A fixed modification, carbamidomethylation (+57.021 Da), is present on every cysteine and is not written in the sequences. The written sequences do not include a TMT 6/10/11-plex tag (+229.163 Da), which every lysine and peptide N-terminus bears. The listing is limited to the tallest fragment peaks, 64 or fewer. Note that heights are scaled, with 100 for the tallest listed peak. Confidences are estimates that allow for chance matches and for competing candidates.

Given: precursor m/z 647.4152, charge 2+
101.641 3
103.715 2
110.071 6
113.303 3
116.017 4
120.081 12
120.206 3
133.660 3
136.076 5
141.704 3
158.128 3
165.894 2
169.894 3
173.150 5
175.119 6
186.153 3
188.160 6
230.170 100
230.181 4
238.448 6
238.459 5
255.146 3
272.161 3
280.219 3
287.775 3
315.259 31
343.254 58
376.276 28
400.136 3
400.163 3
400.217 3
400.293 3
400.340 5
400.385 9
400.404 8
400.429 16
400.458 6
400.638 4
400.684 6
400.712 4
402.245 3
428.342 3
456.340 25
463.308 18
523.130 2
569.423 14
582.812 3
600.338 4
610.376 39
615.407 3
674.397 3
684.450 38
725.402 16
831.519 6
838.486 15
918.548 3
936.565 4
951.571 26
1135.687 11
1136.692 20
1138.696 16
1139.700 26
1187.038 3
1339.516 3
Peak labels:
mz,ion
120.081,F immonium
230.170,intact tag
315.259,a1
343.254,b1
376.276,y1
428.342,a2
456.340,b2
463.308,y2
569.423,b3
610.376,y3
684.450,b4
725.402,y4
831.519,b5
838.486,y5
918.548,b6
951.571,y6
Best candidate: ILLDFSK
Estimated confidence: confident, 99%
Chemical formula: C56[13C]8H106N10[15N]2O15
Calculated mass: 1292.8110 Da
Explained intensity: 63%

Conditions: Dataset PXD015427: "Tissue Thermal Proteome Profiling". The specimen is from Rattus norvegicus. Thermal proteome profiling is applied to tissues from animals dosed with the histone deacetylase inhibitor panobinostat, and to whole blood, to map proteome-wide thermal stability and organ-specific target and off-target engagement. Samples heated across a temperature range are multiplexed with TMT10 labels, so each run holds several temperature points. Heated tissue or blood lysates processed with modified SP3, trypsin digestion, TMT10 labelling; shotgun LC-MS/MS on Q Exactive and Orbitrap Fusion Lumos. Proteolysis: trypsin. Fragmented using HCD.